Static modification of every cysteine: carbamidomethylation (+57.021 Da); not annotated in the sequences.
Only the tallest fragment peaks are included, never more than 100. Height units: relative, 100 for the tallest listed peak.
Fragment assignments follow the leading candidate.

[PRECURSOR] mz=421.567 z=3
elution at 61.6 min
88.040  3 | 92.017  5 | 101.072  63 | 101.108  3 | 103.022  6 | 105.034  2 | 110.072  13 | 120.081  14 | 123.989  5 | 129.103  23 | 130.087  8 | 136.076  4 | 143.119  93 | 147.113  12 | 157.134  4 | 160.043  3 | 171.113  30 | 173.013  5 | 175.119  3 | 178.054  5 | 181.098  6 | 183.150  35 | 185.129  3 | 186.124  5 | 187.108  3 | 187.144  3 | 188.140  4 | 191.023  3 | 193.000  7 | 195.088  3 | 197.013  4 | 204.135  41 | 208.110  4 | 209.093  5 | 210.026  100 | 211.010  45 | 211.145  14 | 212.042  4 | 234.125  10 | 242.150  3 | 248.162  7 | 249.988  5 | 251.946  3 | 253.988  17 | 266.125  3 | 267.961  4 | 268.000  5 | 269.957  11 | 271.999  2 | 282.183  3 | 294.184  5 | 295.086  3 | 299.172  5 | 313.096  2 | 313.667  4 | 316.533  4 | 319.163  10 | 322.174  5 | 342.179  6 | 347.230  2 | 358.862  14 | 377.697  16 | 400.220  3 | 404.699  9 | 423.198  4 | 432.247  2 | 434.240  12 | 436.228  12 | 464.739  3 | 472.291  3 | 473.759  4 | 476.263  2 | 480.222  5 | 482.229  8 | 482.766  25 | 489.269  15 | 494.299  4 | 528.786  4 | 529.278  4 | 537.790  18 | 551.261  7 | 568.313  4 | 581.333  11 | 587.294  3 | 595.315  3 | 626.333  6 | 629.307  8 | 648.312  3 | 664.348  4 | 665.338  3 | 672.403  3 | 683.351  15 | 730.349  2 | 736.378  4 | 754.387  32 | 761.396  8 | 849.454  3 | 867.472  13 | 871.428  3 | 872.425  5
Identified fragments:
- y1 +K, 147.113
- y2 +G, 204.135
- y3 +D, 319.163
- y4 +L, 432.247
- y5 +G, 489.269
- y6 +H, 626.333
- y6++, 313.667
- y7 +G, 683.351
- y7++, 342.179
- y8 +A, 754.387
- y8++, 377.697
- y9 +L, 867.472
- y9++, 434.240
- y10++ +P, 482.766
- b2 +GL, 171.113
- b3 +Q, 299.172
- y1-H2O, 129.103
- y1-NH3, 130.087
- y2-H2O, 186.124
- y2-NH3, 187.108
- y7-H2O, 665.338
- y8-H2O, 736.378
- y9-H2O, 849.454
- y10-H2O++, 473.759
- y11-H2O++, 537.790
- a2, 143.119
- int(LAG), 242.150
- int(AGH), 266.125
- int(PLA), 282.183
- int(HGLD), 423.198
- int(PLAGH), 476.263
- imm(D), 88.040
- imm(Q), 101.072
- imm(K), 101.108
- imm(H), 110.072
Proposed peptide: GLQPLAGHGLDGK
Est. probability: 99%
Intensity explained: 50%
Neutral mass: 1261.679 Da
Residues whose order the peaks leave open: G1-L2

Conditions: The peptides result from digestion with trypsin. The spectra were recorded on Q Exactive.